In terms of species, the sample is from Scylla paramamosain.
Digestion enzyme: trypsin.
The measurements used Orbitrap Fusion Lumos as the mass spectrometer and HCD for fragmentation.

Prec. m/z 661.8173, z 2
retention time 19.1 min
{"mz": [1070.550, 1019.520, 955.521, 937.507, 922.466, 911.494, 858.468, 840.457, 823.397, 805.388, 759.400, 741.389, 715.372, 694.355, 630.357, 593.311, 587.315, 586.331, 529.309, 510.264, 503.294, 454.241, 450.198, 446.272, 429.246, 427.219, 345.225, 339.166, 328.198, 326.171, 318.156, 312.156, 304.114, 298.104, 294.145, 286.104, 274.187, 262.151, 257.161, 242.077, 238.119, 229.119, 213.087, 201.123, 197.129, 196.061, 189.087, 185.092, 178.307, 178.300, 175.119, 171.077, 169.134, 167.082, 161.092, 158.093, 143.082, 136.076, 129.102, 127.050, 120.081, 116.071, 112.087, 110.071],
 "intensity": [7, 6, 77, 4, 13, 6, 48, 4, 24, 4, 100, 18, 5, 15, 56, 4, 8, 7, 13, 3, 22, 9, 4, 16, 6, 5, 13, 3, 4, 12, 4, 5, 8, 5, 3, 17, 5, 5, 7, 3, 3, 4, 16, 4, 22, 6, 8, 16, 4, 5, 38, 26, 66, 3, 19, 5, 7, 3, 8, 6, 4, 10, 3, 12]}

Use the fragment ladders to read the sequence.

The precursor has m/z 661.8173 and charge 2+, which gives a neutral mass of 1321.620 Da.

y ions, from the C-terminus, starting at water plus a proton (19.018):
y1 175.119: +156.101 = R
y2 274.187: +99.068 = V
y3 345.225: +71.038 = A
y4 446.272: +101.047 = T
y5 593.311: +147.039 = M(+15.99)
y6 694.355: +101.044 = T
y7 823.397: +129.042 = E
y8 922.466: +99.069 = V
y9 1019.520: +97.054 = P
Last y ion to MH+: 303.11 = a gap (residues unknown)

Stepping through the b ions from the N-terminus, beginning from a proton (1.007):
b2 189.087: +188.080 = possibly G + M, or S + T (order not shown)
b3 304.114: +115.027 = D

Reading, N- to C-terminus: [188.080]DPVETM[Oxidation]TAVR (unresolved stretches are given as masses).

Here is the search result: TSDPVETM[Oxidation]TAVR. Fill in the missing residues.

- TS: calculated 188.080, observed 188.080
Peptide mass: 1321.618 Da (calculated).

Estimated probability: 99%
Ions assigned:
  112.087 imm R-NH3
  158.093 y1-NH3+
  161.092 a2+
  171.077 b2-H2O+
  175.119 y1+
  189.087 b2+
  257.161 y2-NH3+
  274.187 y2+
  286.104 b3-H2O+
  304.114 b3+
  312.156 int DPV
  326.171 int PVE
  328.198 y3-NH3+
  339.166 y6-NH3++
  345.225 y3+
  427.219 int PVET
  429.246 y4-NH3+
  446.272 y4+
  510.264 y9++
  529.309 y5-CH4SO+
  593.311 y5+
  630.357 y6-CH4SO+
  694.355 y6+
  759.400 y7-CH4SO+
  805.388 y7-H2O+
  823.397 y7+
  858.468 y8-CH4SO+
  922.466 y8+
  955.521 y9-CH4SO+
  1019.520 y9+
  1070.550 y10-CH4SO+